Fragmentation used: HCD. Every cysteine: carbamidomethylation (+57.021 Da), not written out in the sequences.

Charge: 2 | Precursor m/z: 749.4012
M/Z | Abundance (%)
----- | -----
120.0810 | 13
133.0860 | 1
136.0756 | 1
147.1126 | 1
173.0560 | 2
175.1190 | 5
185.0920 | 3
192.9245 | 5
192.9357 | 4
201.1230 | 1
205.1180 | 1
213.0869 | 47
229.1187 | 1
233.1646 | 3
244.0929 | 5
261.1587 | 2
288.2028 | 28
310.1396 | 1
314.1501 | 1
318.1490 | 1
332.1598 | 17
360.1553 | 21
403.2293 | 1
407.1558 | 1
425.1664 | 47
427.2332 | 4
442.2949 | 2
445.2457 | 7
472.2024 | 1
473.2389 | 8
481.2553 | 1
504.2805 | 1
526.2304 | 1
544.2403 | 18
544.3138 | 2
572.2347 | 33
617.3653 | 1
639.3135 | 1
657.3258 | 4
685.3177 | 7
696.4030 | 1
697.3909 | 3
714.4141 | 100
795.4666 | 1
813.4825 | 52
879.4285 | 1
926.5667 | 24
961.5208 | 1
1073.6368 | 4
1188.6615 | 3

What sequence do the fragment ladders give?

Given a precursor m/z of 749.4012 and a charge of 2+, the neutral mass equals 1496.788 Da.

y series, C-terminal residue first, counted from water plus a proton (19.018):
y1 175.1190: +156.1012 = R
y2 288.2028: +113.0838 = L/I
y3 403.2293: +115.0265 = D
y4 504.2805: +101.0512 = T
y5 617.3653: +113.0848 = L/I
y6 714.4141: +97.0488 = P
y7 813.4825: +99.0684 = V
y8 926.5667: +113.0842 = L/I
y9 1073.6368: +147.0701 = F
y10 1188.6615: +115.0247 = D
Going from the last y ion to the whole peptide (MH+): 309.13 = an open gap

b series, read from the N-terminus, starting from a proton (1.007):
b2 213.0869: +212.0796 = tentatively D + P, order unknown
b3 310.1396: +97.0527 = P
b4 425.1664: +115.0268 = D
b5 572.2347: +147.0683 = F
b6 685.3177: +113.0830 = L/I

So far the sequence reads (212.0796 Da)PDFLVPLTDLR, with masses in place of the unread parts. Mass does not tell L from I, so L stands for either.

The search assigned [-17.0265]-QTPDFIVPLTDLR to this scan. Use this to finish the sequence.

The gap of 212.0796 is [-17.0265]-QT, calculated 212.080.
The peptide's calculated mass is 1496.787 Da.

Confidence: very high, 99%
Peak assignments:
m/z 120.0810: imm. F
m/z 175.1190: y1
m/z 185.0920: a2
m/z 201.1230: internal DL-CO
m/z 213.0869: b2
m/z 229.1187: internal DL
m/z 233.1646: internal FI-CO
m/z 261.1587: internal FI
m/z 288.2028: y2
m/z 310.1396: b3
m/z 360.1553: internal PDF
m/z 403.2293: y3
m/z 407.1558: b4-H2O
m/z 425.1664: b4
m/z 473.2389: internal PDFI
m/z 504.2805: y4
m/z 544.2403: a5
m/z 572.2347: b5
m/z 617.3653: y5
m/z 657.3258: a6
m/z 685.3177: b6
m/z 696.4030: y6-H2O
m/z 697.3909: y6-NH3
m/z 714.4141: y6
m/z 795.4666: y7-H2O
m/z 813.4825: y7
m/z 926.5667: y8
m/z 1073.6368: y9
m/z 1188.6615: y10